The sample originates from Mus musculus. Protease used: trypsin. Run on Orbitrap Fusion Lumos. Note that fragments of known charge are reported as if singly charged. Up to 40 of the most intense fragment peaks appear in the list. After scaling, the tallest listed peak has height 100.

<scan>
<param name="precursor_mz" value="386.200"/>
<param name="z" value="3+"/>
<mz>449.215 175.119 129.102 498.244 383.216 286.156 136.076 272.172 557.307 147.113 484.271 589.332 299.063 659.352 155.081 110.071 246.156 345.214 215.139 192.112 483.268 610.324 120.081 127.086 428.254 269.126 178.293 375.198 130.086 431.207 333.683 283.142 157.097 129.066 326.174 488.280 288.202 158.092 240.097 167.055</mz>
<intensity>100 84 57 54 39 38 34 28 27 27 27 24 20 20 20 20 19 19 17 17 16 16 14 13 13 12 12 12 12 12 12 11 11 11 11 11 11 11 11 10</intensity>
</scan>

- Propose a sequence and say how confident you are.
  ERYPIDHAR, almost certain

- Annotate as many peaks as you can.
  110.071 is immonium H; 136.076 is immonium Y; 158.092 is y1-NH3; 175.119 is y1; 192.112 is y3++; 246.156 is y2; 269.126 is b2-NH3; 326.174 is int. PID; 383.216 is y3; 431.207 is b3-H2O; 449.215 is b3; 498.244 is y4; 659.352 is b5

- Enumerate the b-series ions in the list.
  b3 and b5.

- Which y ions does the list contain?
  y1, y2, y3 and y4.

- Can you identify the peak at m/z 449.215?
  The peak at m/z 449.215 is assigned to b3, which represents the first 3 residues (ERY), charge 1+.